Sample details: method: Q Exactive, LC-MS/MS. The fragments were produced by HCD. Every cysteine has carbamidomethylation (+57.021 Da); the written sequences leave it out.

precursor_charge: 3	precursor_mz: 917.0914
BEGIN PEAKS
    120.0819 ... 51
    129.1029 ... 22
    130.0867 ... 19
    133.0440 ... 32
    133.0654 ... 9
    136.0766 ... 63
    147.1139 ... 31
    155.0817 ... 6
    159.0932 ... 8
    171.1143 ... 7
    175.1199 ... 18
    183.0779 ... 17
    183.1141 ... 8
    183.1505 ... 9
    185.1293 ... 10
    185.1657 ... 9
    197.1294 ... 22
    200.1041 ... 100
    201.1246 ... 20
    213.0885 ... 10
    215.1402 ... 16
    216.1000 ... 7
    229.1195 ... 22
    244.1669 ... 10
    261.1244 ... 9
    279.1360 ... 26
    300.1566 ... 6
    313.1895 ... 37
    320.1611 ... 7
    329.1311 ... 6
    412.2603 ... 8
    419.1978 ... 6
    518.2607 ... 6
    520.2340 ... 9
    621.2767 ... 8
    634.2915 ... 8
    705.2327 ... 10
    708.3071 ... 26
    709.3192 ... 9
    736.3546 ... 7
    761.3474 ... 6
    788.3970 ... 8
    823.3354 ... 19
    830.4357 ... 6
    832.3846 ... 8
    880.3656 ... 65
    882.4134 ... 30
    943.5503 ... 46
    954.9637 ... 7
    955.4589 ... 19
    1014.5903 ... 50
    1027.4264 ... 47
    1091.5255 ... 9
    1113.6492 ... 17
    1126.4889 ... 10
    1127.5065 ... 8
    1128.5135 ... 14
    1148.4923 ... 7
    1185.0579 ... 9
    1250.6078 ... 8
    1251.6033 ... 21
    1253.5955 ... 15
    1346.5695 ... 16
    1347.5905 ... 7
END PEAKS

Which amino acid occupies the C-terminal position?
Arginine, i.e. R.

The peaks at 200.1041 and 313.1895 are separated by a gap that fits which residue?
The spacing of 113.0854 matches leucine or isoleucine (L/I), whose residue mass is 113.0841.

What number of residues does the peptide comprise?
Number of residues: 25.

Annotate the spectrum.
200.1041 is b2, 880.3656 is y8, 136.0766 is imm. Y, 120.0819 is imm. F, 1027.4264 is y9, 313.1895 is b3, 133.0440 is imm. C(cam), 708.3071 is y6, 823.3354 is y7, 175.1199 is y1, 183.0779 is b2-NH3, 1346.5695 is y12, 1126.4889 is y10, 261.1244 is internal-PY, 520.2340 is y4, 621.2767 is y5, 320.1611 is internal-VGY, 171.1143 is internal-AV, 518.2607 is internal-PYSAV, 830.4357 is b8

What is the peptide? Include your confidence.
AQIPYSAVDQACVGYVFGDSTCGQR
Assignment confidence: very strong, 99%
Other possibilities: none in contention

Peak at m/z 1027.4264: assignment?
The annotation at m/z 1027.4264 is y9, which stands for the last 9 residues (FGDSTCGQR), charge 1+.